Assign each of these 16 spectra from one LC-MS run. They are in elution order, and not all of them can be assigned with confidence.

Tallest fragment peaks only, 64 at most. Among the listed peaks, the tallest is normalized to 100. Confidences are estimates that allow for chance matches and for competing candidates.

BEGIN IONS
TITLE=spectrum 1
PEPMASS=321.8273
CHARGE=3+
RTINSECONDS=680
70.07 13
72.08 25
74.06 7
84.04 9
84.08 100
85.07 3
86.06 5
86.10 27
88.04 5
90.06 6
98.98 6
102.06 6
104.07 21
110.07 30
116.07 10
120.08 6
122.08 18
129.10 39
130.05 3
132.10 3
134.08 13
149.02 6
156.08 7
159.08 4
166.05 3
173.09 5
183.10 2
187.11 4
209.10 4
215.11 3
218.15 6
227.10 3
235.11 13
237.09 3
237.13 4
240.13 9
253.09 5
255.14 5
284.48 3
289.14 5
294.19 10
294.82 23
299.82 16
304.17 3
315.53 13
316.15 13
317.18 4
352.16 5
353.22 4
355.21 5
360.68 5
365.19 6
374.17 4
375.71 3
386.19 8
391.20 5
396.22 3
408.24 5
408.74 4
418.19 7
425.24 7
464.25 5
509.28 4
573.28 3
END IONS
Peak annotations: 84.08 K-NH3 immonium | 110.07 H immonium | 316.15 precursor-NH3+++ | 386.19 y7-CH4SO++ | 418.19 y7++ | 218.15 y2 | 90.06 y1 | 120.08 F immonium | 352.16 y6-NH3++ | 355.21 y3 | 88.04 D immonium | 360.68 y6++ | 391.20 b3 | 374.17 b3-NH3 | 227.10 b2-NH3 | 573.28 y5
What it could be:
* KDFM[Oxidation]AHKA (90%)
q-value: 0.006
Neutral mass: 962.460 Da

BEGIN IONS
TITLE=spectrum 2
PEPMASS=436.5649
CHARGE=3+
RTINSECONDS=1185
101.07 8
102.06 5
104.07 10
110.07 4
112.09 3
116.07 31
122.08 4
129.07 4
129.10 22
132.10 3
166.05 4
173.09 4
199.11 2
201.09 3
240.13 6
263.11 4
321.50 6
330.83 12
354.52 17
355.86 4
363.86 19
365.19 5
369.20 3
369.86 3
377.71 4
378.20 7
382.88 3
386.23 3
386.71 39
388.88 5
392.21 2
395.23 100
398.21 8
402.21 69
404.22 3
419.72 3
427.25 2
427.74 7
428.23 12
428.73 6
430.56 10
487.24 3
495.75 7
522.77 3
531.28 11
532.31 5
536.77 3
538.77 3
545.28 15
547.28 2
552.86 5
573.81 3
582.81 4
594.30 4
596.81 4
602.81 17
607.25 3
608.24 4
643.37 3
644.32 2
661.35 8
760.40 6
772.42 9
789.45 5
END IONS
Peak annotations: nothing assigned
What it could be: not identified
Neutral mass: 1306.673 Da

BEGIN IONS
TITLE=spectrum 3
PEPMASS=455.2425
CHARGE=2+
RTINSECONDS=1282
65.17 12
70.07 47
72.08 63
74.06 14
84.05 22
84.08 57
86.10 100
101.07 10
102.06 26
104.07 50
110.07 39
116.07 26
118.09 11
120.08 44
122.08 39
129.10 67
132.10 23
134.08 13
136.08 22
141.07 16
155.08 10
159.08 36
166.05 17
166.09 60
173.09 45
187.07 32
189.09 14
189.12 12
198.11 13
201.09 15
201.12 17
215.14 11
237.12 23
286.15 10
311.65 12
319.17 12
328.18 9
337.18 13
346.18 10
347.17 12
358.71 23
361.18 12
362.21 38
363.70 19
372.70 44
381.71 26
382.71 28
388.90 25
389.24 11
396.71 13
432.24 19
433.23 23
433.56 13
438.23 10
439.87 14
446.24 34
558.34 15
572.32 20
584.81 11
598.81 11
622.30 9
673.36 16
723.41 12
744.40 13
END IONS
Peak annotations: 166.09 y1 | 84.08 K-NH3 immonium | 120.08 F immonium | 372.70 b7++ | 362.21 y6++ | 159.08 a2 | 446.24 precursor-H2O++ | 187.07 b2 | 102.06 E immonium | 237.12 y2 | 84.05 E-H2O immonium | 572.32 b5 | 363.70 b7-H2O++ | 673.36 b6 | 74.06 T immonium | 744.40 b7 | 337.18 b6++ | 723.41 y6 | 328.18 b6-H2O++
What it could be:
* GETRKTAF (60%)
Neutral mass: 908.470 Da

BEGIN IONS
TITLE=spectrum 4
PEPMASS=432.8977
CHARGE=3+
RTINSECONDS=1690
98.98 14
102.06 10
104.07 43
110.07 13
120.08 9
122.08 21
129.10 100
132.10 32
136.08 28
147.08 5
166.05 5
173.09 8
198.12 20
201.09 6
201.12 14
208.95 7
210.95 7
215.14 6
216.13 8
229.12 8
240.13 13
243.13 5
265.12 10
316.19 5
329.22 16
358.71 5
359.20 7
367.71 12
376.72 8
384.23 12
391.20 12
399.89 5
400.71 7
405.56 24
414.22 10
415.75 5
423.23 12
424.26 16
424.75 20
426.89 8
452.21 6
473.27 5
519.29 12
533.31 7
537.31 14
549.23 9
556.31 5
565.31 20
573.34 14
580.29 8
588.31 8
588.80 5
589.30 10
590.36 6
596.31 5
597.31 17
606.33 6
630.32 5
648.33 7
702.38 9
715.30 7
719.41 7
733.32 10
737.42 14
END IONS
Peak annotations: nothing assigned
What it could be: none found
Neutral mass: 1295.671 Da

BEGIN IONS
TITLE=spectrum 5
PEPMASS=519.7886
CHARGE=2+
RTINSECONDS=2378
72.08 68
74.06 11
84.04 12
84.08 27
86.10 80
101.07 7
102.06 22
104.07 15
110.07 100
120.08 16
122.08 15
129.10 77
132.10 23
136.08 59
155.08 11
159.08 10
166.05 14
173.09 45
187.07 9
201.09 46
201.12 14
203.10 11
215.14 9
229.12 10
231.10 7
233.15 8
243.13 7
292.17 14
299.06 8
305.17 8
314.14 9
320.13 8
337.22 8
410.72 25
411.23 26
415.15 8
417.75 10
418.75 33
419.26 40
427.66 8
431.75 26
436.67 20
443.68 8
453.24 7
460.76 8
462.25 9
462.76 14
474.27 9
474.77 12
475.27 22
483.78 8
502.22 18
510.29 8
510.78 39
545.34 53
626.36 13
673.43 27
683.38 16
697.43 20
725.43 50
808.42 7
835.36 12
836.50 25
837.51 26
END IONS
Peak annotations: nothing assigned
What it could be: not identified
Neutral mass: 1037.563 Da

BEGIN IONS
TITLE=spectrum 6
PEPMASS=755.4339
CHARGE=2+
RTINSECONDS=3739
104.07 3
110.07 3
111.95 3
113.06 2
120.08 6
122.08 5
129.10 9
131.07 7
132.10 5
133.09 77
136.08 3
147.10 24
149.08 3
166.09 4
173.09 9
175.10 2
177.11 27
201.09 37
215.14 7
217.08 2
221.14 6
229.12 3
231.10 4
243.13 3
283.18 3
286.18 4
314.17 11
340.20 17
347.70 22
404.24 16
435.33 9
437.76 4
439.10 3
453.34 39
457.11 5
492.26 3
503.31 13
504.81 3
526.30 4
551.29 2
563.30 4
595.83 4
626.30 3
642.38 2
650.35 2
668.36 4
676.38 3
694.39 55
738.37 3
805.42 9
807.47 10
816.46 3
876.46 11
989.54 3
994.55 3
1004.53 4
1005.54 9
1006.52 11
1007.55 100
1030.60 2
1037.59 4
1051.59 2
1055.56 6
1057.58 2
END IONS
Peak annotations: nothing assigned
What it could be: no reliable match
Neutral mass: 1508.853 Da

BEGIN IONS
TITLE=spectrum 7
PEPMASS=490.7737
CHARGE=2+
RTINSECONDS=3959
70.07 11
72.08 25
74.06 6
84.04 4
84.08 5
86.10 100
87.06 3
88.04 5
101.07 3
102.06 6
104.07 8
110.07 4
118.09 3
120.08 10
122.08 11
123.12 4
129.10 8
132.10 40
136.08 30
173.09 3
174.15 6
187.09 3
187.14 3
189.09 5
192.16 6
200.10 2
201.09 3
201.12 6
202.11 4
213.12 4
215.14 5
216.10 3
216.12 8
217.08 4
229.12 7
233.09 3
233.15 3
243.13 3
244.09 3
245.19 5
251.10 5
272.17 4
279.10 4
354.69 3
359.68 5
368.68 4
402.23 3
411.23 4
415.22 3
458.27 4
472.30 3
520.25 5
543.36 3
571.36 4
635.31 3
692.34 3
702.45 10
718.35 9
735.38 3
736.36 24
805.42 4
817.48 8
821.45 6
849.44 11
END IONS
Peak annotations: 86.10 L/I immonium | 132.10 y1 | 136.08 Y immonium | 72.08 V immonium | 736.36 b6 | 849.44 b7 | 702.45 y6 | 718.35 b6-H2O | 817.48 y7 | 821.45 a7 | 201.12 internal VT | 74.06 T immonium | 359.68 b6-H2O++ | 251.10 a2 | 245.19 y2 | 189.09 internal DT-CO | 215.14 internal TI | 88.04 D immonium | 279.10 b2 | 458.27 internal TRVT | 217.08 internal DT | 368.68 b6++ | 187.14 internal TI-CO | 635.31 b5
What it could be:
* YDTRVTIL (70%)
* YDRTVTLL (10%)
Neutral mass: 979.533 Da

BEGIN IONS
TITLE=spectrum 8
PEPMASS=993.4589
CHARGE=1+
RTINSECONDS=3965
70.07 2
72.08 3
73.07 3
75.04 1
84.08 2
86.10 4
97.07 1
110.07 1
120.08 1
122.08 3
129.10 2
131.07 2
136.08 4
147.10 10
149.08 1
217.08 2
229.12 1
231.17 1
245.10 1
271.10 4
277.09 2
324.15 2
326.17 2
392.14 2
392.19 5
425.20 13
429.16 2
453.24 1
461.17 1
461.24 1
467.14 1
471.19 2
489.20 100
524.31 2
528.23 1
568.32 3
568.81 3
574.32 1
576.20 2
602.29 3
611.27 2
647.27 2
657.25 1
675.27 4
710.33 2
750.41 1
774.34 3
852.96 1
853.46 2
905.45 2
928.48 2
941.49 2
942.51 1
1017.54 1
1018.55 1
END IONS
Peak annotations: 489.20 y4 | 425.20 y4-CH4SO | 392.19 b3 | 136.08 Y immonium | 86.10 L/I immonium | 602.29 y5 | 471.19 y4-H2O | 392.14 y3 | 70.07 P immonium | 324.15 internal PPE | 277.09 y2-H2O | 229.12 b2
What it could be:
* LDYLPPEM[Oxidation] (75%)
Neutral mass: 992.452 Da

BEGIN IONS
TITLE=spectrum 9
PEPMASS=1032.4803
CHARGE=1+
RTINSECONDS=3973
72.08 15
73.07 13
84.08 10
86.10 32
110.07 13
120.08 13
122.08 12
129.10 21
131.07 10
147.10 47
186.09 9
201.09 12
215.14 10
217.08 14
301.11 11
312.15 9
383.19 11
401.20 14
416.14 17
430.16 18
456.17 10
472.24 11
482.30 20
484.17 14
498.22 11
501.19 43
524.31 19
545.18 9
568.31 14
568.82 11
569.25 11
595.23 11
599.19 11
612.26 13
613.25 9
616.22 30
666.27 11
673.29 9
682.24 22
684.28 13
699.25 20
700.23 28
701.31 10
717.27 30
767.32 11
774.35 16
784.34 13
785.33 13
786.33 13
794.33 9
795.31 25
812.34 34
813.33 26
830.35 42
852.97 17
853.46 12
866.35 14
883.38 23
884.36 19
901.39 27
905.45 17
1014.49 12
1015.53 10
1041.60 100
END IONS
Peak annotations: 501.19 b5 | 830.35 b8 | 812.34 b8-H2O | 86.10 L/I immonium | 717.27 b7 | 616.22 b6 | 700.23 b7-NH3 | 901.39 b9 | 813.33 b8-NH3 | 883.38 b9-H2O | 699.25 b7-H2O | 884.36 b9-NH3 | 430.16 b4 | 416.14 internal DNAD | 401.20 internal ADTL | 484.17 b5-NH3 | 201.09 b2 | 599.19 b6-NH3 | 301.11 internal DNA
What it could be:
* AEDNADTLAL (95%)
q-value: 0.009
Neutral mass: 1031.473 Da

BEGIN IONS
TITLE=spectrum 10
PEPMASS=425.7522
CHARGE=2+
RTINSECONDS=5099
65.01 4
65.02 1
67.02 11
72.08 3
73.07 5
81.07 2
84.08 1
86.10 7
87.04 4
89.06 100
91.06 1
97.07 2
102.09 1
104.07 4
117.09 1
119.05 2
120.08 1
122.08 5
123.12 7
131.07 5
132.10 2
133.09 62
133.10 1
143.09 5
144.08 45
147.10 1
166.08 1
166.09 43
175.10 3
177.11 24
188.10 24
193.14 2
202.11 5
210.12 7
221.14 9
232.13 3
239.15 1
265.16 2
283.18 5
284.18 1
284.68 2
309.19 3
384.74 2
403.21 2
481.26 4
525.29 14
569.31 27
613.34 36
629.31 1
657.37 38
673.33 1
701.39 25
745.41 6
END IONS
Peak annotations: nothing assigned
What it could be: unknown
Neutral mass: 849.490 Da

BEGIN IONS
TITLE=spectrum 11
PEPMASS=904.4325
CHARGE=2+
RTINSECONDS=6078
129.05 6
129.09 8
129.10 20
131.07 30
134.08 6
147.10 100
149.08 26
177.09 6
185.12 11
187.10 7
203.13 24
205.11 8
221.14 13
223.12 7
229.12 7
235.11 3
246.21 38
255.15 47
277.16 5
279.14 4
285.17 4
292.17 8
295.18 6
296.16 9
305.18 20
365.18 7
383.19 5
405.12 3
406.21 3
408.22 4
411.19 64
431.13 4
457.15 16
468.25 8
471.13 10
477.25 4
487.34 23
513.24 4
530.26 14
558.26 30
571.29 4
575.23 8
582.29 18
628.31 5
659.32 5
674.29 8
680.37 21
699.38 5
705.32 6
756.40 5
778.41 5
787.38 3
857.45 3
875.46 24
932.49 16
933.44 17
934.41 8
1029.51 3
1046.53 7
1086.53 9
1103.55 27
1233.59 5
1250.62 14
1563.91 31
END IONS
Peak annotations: nothing assigned
What it could be: unassigned
Neutral mass: 1806.850 Da

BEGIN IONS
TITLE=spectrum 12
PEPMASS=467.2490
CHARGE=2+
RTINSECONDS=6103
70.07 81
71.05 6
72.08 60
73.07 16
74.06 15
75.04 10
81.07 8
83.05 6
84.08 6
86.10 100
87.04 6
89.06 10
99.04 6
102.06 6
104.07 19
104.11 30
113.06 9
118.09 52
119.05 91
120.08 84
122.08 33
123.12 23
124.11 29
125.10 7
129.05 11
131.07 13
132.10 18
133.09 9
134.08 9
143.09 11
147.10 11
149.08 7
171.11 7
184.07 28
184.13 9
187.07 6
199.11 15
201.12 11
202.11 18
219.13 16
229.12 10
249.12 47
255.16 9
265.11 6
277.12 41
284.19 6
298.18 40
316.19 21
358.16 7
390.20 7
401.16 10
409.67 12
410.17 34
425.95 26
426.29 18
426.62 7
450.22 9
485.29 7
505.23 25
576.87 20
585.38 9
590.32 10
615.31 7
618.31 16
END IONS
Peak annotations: 86.10 L/I immonium | 120.08 F immonium | 70.07 P immonium | 72.08 V immonium | 118.09 y1 | 249.12 a2 | 277.12 b2 | 298.18 y3-H2O | 505.23 b4 | 316.19 y3 | 219.13 y2 | 618.31 b5 | 74.06 T immonium | 199.11 internal PT | 201.12 y2-H2O | 229.12 internal LD | 590.32 a5 | 171.11 internal PT-CO | 390.20 b3 | 102.06 E immonium
What it could be:
* FELDLPTV (95%)
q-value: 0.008
Neutral mass: 932.483 Da

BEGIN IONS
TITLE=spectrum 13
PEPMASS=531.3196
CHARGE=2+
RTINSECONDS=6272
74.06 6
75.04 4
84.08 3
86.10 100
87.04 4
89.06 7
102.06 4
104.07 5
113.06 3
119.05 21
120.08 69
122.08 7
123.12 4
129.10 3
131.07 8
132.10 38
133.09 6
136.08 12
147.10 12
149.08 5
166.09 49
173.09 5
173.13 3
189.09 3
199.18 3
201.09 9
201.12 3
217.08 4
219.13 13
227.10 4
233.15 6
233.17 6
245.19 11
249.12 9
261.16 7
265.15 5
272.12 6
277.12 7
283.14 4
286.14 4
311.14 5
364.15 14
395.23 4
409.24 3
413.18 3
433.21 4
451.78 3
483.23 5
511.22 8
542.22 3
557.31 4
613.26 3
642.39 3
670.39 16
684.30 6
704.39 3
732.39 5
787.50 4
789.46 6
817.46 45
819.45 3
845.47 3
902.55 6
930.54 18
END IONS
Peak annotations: 86.10 L/I immonium | 120.08 F immonium | 817.46 b7 | 132.10 y1 | 930.54 b8 | 670.39 b6 | 245.19 y2 | 201.09 internal EA | 261.16 internal LF | 789.46 a7 | 233.17 internal LF-CO | 902.55 a8 | 173.09 internal EA-CO | 557.31 b5 | 102.06 E immonium | 217.08 b2 | 409.24 b7++ | 189.09 a2 | 642.39 a6
What it could be:
* SEARILFLL (65%)
Neutral mass: 1060.625 Da

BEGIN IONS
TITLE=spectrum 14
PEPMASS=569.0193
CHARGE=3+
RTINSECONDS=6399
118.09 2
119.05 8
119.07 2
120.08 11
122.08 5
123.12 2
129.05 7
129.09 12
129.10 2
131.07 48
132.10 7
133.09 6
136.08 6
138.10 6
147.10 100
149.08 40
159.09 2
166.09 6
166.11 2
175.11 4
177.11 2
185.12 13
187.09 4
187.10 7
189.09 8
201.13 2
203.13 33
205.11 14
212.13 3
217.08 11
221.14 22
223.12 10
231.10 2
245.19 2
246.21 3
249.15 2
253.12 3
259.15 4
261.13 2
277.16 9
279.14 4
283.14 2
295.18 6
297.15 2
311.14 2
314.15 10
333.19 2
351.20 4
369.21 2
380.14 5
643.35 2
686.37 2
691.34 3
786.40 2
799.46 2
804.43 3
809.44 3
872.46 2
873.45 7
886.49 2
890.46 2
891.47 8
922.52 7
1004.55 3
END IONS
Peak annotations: nothing assigned
What it could be: no reliable match
Neutral mass: 1704.036 Da

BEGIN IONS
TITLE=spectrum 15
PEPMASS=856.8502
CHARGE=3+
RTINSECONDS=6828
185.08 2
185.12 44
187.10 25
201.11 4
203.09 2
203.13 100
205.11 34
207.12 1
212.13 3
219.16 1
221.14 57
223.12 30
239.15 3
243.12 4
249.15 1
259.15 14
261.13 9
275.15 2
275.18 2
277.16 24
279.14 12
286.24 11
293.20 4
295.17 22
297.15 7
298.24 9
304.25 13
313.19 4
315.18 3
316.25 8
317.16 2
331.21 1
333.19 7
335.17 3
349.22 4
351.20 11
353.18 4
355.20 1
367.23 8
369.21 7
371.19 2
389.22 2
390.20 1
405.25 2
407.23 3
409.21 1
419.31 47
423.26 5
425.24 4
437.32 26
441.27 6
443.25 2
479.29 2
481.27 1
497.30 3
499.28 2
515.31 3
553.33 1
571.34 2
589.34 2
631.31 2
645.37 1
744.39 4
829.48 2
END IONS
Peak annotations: nothing assigned
What it could be: not identified
Neutral mass: 2567.529 Da

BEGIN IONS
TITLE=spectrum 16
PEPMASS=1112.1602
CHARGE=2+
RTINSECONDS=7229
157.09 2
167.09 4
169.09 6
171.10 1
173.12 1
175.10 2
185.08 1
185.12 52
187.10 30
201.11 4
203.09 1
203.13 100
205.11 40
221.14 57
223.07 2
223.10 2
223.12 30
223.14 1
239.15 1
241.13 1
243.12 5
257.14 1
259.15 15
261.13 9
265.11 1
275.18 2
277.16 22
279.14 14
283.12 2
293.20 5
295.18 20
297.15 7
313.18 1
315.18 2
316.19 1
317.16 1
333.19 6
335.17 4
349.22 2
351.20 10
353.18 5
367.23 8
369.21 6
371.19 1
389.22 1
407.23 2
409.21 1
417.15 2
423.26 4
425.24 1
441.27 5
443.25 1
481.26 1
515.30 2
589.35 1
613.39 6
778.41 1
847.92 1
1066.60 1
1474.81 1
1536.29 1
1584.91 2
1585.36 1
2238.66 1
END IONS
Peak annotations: nothing assigned
What it could be: no reliable match
Neutral mass: 2222.306 Da

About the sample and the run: Taxonomy: Homo sapiens. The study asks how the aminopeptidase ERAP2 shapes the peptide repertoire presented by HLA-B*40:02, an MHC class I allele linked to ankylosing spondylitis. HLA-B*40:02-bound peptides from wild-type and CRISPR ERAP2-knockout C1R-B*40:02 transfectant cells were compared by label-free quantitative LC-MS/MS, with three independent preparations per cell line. Sample conditions: strain: HMy2.C1R transfected with HLA-B*40:02; material: B lymphoblastoid cells; extract: HLA class I-bound peptides (W6/32 immunoaffinity, acid elution). Protease treatment was omitted before the peptides were measured. Spectra were recorded on Q Exactive using HCD fragmentation.